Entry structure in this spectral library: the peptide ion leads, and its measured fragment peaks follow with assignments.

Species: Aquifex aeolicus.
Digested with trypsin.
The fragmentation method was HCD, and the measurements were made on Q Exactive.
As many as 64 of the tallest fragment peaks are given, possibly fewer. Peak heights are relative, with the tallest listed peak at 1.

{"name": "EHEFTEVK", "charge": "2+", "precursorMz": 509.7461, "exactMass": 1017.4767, "mz": [921.437,249.098,752.387,246.180,790.397,500.741,221.104,201.107,267.108,445.225,153.102,626.257,755.299,608.251,623.342,644.266,195.088,476.273,773.307,260.196,378.140,396.149,175.119,766.360,229.100,661.347,420.992,422.993,525.211,737.290,734.379,239.113,497.213,822.450,790.522,708.371,492.225,573.231,221.123,228.170,250.080,244.166,248.013,246.160,530.969,376.077,196.940,214.640,247.715], "rel": [1.00,0.93,0.91,0.85,0.82,0.73,0.70,0.67,0.65,0.54,0.51,0.44,0.38,0.34,0.34,0.34,0.34,0.29,0.29,0.29,0.28,0.27,0.26,0.25,0.25,0.24,0.23,0.23,0.22,0.22,0.20,0.19,0.17,0.17,0.16,0.16,0.15,0.15,0.15,0.15,0.15,0.14,0.14,0.13,0.13,0.13,0.12,0.11,0.11], "ion": ["","b2-H2O","y6","y2","","precursor-H2O²⁺","","","b2","y7²⁺","","b5-H2O","b6-H2O","","y5","b5","","y4","b6","","b3-H2O","b3","","","","","","","b4-H2O","","y6-H2O","a2","","","","","","","","y2-H2O","","","","","","","","",""]}
P(correct): 99%

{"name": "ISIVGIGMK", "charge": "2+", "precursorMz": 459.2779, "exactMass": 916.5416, "mz": [804.465,604.349,505.280,717.433,201.123,173.128,335.175,215.139,197.128,185.165,175.119,296.196,573.361,244.165,314.172,260.197,294.182,239.095,299.062,187.144,704.406,185.055,225.043,572.335,167.055,673.390,213.160,786.461,228.134,360.699,650.333,686.445,448.259,536.318,457.243,183.112,357.214,199.181,231.061,369.223,635.392,278.153,191.081,503.275,672.383,571.330,486.292,777.382,227.103,788.336,326.171,249.159,656.400,243.134,583.335,505.348,203.066,520.287,628.302,201.086,242.186,225.123,283.176,314.205], "rel": [1.00,0.69,0.68,0.53,0.51,0.43,0.33,0.31,0.28,0.26,0.20,0.19,0.19,0.16,0.16,0.15,0.15,0.14,0.13,0.13,0.13,0.12,0.12,0.12,0.11,0.11,0.11,0.10,0.10,0.10,0.09,0.09,0.09,0.09,0.09,0.08,0.08,0.08,0.08,0.08,0.08,0.08,0.07,0.07,0.07,0.07,0.07,0.07,0.06,0.06,0.06,0.06,0.06,0.06,0.06,0.06,0.06,0.05,0.05,0.05,0.05,0.05,0.05,0.05], "ion": ["y8","y6","y5","y7","b2","a2","y3","","","internal IV-CO","","b3-H2O","","","","","","","","","","","","","","","internal IV","y8-H2O","internal GIG","","","","y4","","","b2-H2O","internal SIVG","","","","","y2","","","","","","","","","","","","","","","","","","","","","","b3"]}
P(correct): 99%

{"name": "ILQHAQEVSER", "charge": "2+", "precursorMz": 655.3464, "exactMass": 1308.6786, "mz": [818.399,955.459,478.234,533.752,533.258,747.361,175.119,598.805,1083.516,199.180,637.409,227.176,490.264,646.837,542.263,249.099,619.297,310.214,464.296,1066.494,563.331,391.193,492.293,355.234,409.281,979.443,820.422,636.420,524.745,638.402,581.783,209.103,216.097,525.240,221.103,242.149,730.340,1092.532,328.197,646.341,197.127,266.126,407.203,581.293,337.222,320.133,978.436,801.368,248.113,188.102,448.194,919.508,220.119,601.300,781.352,793.375,909.408,984.508,729.347,357.251,171.075,158.093,337.161,157.108], "rel": [1.00,0.83,0.74,0.57,0.55,0.49,0.39,0.35,0.33,0.29,0.23,0.20,0.18,0.17,0.17,0.16,0.15,0.14,0.14,0.13,0.13,0.11,0.10,0.10,0.09,0.09,0.09,0.08,0.08,0.08,0.07,0.07,0.07,0.06,0.06,0.06,0.06,0.06,0.06,0.05,0.05,0.05,0.05,0.05,0.05,0.04,0.04,0.04,0.04,0.04,0.04,0.04,0.04,0.04,0.04,0.04,0.04,0.04,0.03,0.03,0.03,0.03,0.03,0.03], "ion": ["y7","y8","y8²⁺","y9-NH3²⁺","y9-H2O²⁺","y6","y1","y10²⁺","y9","a2","","b2","y4","precursor-NH3²⁺","y9²⁺","","","","a4","y9-NH3","b5","y3","b4","b3","","","","","","","","internal HA","","","","internal LQ","y6-NH3","","","precursor-H2O²⁺","","internal QH","","","b3-H2O","","","y7-NH3","","","","b8","","y5-H2O","","","","","y6-H2O","","","y1-NH3","internal QHA","y1-H2O"]}
P(correct): 99%

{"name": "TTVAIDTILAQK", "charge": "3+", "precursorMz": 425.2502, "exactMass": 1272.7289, "mz": [459.293,703.415,346.208,564.311,258.145,373.211,533.310,322.188,234.144,284.161,347.228,646.394,572.377,185.128,275.172,201.123,175.107,240.133,302.172,451.231,159.091,205.097,157.133,203.102,177.101,200.102,398.291,357.192,187.143,311.173,664.387,257.160,486.288,199.180,215.138,157.097,666.347,734.425,301.813,159.077,185.091,788.450,468.284,382.746,173.129,233.164,227.175,628.309,171.114,1199.062,400.228,261.160,158.092,373.251,370.701,246.966,228.173,526.062,155.080], "rel": [1.00,0.73,0.67,0.62,0.43,0.37,0.33,0.30,0.28,0.28,0.24,0.23,0.22,0.22,0.21,0.19,0.18,0.18,0.18,0.17,0.17,0.17,0.17,0.16,0.15,0.14,0.14,0.14,0.13,0.13,0.13,0.13,0.13,0.13,0.11,0.11,0.11,0.10,0.10,0.10,0.10,0.10,0.09,0.09,0.09,0.09,0.08,0.08,0.08,0.08,0.08,0.08,0.08,0.08,0.07,0.07,0.07,0.07,0.07], "ion": ["y4","","y3","","y2-NH3","b4","","","","b3-H2O","","","y5","","y2","","a2","","b3","","","","","b2","","","","","","","","y2-H2O","b5","","","","","","","","b2-H2O","y7","b5-H2O","","","","","","","","","","","","","","","",""]}
P(correct): 99%